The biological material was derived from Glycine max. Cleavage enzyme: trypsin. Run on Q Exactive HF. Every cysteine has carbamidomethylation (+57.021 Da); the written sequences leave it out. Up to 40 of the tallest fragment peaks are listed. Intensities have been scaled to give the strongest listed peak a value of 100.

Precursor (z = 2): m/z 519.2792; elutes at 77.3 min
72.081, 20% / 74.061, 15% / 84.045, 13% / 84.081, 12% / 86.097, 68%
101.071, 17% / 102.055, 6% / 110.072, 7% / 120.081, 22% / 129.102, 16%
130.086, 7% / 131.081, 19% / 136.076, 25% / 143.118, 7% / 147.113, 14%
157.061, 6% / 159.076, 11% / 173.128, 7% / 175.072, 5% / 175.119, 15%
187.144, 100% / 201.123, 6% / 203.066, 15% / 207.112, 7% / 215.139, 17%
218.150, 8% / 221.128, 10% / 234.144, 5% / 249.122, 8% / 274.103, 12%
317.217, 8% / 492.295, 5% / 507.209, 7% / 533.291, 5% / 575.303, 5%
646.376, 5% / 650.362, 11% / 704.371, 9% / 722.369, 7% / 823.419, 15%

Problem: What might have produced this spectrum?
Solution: TLTFEEVAK
Conf.: 99%
Alternative assignments: nothing close

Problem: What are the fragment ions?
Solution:
187.144 a2
86.097 immonium L/I
120.081 immonium F
72.081 immonium V
215.139 b2
129.102 y1-18
74.061 a1
823.419 y7
147.113 y1
84.045 immonium E-18
84.081 immonium K-17
221.128 TF-28 internal
218.150 y2
249.122 TF internal
317.217 y3
507.209 TFEE internal
130.086 y1-17
722.369 y6
102.055 immonium E
201.123 y2-17
575.303 y5

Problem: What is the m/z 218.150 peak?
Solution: m/z 218.150, ion y2, the last 2 residues (AK), charge 1+.